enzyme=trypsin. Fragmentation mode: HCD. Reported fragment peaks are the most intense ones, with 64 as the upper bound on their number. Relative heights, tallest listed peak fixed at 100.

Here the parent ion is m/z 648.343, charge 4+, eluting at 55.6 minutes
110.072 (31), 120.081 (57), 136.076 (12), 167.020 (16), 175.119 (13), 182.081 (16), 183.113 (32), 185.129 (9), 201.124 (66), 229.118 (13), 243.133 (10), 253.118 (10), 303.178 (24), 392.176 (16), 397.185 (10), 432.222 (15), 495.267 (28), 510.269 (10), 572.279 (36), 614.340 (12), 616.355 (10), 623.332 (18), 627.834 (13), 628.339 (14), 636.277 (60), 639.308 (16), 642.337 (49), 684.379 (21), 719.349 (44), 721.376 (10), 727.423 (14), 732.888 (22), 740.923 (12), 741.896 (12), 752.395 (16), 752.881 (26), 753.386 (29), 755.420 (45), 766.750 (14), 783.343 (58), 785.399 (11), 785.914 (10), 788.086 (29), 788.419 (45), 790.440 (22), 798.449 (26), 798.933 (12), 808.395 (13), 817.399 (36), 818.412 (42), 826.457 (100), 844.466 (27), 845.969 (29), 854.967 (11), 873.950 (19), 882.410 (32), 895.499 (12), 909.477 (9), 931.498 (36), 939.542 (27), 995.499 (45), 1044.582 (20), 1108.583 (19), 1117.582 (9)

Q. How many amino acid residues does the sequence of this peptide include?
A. A total of 23 residues.

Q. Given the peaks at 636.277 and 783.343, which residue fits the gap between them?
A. They sit 147.066 apart, and that matches phenylalanine (F) (residue mass 147.068).

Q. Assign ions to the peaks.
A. 175.119 = y1 +R; 303.178 = y2 +Q; 432.222 = y3 +E; 636.277 = y5 +GM(+15.99); 783.343 = y6 +F; 392.176 = y6++; 882.410 = y7 +V; 995.499 = y8 +L; 1108.583 = y9 +L; 623.332 = y10++ +H; 752.881 = y13++ +AST; 817.399 = y14++ +E; 873.950 = y15++ +L; 909.477 = y16++ +A; 1117.582 = y19++ +RFL; 788.086 = y21+++ +AG; 229.118 = b2 +EV; 844.466 = b8; 741.896 = b14++; 854.967 = b16++ +LL; 572.279 = y5-CH4SO; 719.349 = y6-CH4SO; 818.412 = y7-CH4SO; 931.498 = y8-CH4SO; 1044.582 = y9-CH4SO; 785.399 = y14-CH4SO++; 808.395 = y14-H2O++; 495.267 = b5-H2O; 642.337 = b6-H2O; 755.420 = b7-H2O; 826.457 = b8-H2O; 939.542 = b9-H2O; 732.888 = b14-H2O++; 845.969 = b16-H2O++; 895.499 = b17-H2O++; 201.124 = a2; 185.129 = internal LA; 243.133 = internal LE; 397.185 = internal ASTH; 110.072 = immonium H; 120.081 = immonium F; 753.386 = y13++ M+1; 788.419 = y21+++ M+1

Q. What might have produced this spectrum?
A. EVAGRFLALEASTHLLVFGM(+15.99)EQR
Reliability: firm, 99%

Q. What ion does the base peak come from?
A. The peak at m/z 826.457 belongs to b8-H2O, i.e. the first 8 residues (EVAGRFLA), charge 1+ after loss of water.

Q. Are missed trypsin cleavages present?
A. No cut occurred after R5, so the count is 1.

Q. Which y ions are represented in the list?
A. y1, y2, y3, y5, y6, y7, y8, y9, y10, y13, y14, y15, y16, y19 and y21.